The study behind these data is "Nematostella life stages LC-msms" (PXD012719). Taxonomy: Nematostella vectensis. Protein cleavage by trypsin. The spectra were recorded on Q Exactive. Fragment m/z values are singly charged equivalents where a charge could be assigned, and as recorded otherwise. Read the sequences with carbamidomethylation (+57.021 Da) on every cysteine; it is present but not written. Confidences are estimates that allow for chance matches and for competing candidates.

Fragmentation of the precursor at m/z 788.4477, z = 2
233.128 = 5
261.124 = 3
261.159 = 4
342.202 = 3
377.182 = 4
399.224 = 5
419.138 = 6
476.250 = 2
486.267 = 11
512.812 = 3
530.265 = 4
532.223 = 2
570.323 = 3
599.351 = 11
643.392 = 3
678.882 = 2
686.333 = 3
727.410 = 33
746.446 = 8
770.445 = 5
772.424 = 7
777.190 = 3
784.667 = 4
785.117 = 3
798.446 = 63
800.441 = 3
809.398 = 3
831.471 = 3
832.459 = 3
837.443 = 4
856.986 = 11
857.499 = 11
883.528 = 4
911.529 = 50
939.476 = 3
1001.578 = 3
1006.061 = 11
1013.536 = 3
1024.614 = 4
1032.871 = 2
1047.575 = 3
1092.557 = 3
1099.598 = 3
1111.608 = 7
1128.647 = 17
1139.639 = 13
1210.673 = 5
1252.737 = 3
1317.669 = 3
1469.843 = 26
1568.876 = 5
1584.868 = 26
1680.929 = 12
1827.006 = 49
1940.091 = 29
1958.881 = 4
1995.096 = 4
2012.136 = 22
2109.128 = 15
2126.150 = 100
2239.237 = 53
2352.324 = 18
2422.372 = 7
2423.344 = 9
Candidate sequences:
1. LSSAGLVYLHFGRR (0.60)
2. none of these (0.40)
Observed mass: 1574.881 Da
Assignments:
233.128 = 5 = n/a
261.124 = 3 = n/a
261.159 = 4 = n/a
342.202 = 3 = n/a
377.182 = 4 = n/a
399.224 = 5 = n/a
419.138 = 6 = n/a
476.250 = 2 = n/a
486.267 = 11 = n/a
512.812 = 3 = n/a
530.265 = 4 = n/a
532.223 = 2 = n/a
570.323 = 3 = n/a
599.351 = 11 = n/a
643.392 = 3 = n/a
678.882 = 2 = n/a
686.333 = 3 = n/a
727.410 = 33 = n/a
746.446 = 8 = n/a
770.445 = 5 = n/a
772.424 = 7 = n/a
777.190 = 3 = n/a
784.667 = 4 = n/a
785.117 = 3 = n/a
798.446 = 63 = n/a
800.441 = 3 = n/a
809.398 = 3 = n/a
831.471 = 3 = n/a
832.459 = 3 = n/a
837.443 = 4 = n/a
856.986 = 11 = n/a
857.499 = 11 = n/a
883.528 = 4 = n/a
911.529 = 50 = n/a
939.476 = 3 = n/a
1001.578 = 3 = n/a
1006.061 = 11 = n/a
1013.536 = 3 = n/a
1024.614 = 4 = n/a
1032.871 = 2 = n/a
1047.575 = 3 = y8
1092.557 = 3 = n/a
1099.598 = 3 = n/a
1111.608 = 7 = n/a
1128.647 = 17 = n/a
1139.639 = 13 = n/a
1210.673 = 5 = n/a
1252.737 = 3 = n/a
1317.669 = 3 = n/a
1469.843 = 26 = n/a
1568.876 = 5 = n/a
1584.868 = 26 = n/a
1680.929 = 12 = n/a
1827.006 = 49 = n/a
1940.091 = 29 = n/a
1958.881 = 4 = n/a
1995.096 = 4 = n/a
2012.136 = 22 = n/a
2109.128 = 15 = n/a
2126.150 = 100 = n/a
2239.237 = 53 = n/a
2352.324 = 18 = n/a
2422.372 = 7 = n/a
2423.344 = 9 = n/a